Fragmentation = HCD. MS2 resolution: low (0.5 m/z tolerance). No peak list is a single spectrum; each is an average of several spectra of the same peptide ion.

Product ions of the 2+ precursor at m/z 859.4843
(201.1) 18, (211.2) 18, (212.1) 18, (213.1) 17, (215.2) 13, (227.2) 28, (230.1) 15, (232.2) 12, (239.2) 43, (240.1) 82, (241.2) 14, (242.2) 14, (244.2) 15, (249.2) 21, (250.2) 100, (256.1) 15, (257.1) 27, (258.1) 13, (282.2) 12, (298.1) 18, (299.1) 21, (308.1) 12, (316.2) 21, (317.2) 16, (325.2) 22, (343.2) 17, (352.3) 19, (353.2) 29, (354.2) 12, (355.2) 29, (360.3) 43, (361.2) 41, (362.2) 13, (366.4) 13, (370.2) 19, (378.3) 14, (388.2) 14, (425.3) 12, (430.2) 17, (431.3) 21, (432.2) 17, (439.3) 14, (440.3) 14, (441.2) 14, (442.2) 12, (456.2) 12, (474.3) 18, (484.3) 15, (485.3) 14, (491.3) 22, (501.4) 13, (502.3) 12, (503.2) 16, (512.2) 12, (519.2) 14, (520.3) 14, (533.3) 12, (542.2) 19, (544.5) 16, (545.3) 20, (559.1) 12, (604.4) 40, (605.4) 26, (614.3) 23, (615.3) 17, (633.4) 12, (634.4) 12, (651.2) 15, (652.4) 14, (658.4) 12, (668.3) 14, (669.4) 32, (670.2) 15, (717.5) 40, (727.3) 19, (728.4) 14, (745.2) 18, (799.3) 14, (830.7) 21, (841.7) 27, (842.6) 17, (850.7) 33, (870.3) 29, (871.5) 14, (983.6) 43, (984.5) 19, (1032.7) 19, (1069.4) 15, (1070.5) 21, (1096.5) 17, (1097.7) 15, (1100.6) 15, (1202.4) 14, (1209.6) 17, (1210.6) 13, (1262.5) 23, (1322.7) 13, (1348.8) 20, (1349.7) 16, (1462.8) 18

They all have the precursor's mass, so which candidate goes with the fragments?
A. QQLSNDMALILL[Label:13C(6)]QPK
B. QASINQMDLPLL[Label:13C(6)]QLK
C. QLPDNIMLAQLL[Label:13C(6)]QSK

Answer: A
Number of matched b and y ions: 9 for A, 3 for B and 4 for C.

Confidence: secure
Labelled peaks: y2-NH3 227.2, b2-H2O 239.2, b2-NH3 240.1, y2 244.2, b2 257.1, b3-H2O 352.3, b3-NH3 353.2, y3-NH3 355.2, b3 370.2, b4-NH3 440.3, y4-NH3 474.3, y4 491.3, y5 604.4, b6-H2O 668.3, b6-NH3 669.4, b6-NH3 isotope 670.2, y6 717.5, b7-H2O 799.3, y7 830.7, precursor-H2O^2 850.7, b8-H2O 870.3, b8-H2O isotope 871.5, y9 1032.7, b10-H2O 1096.5, b10-H2O isotope 1097.7, b11-H2O 1209.6, y12 1348.8, y12 isotope 1349.7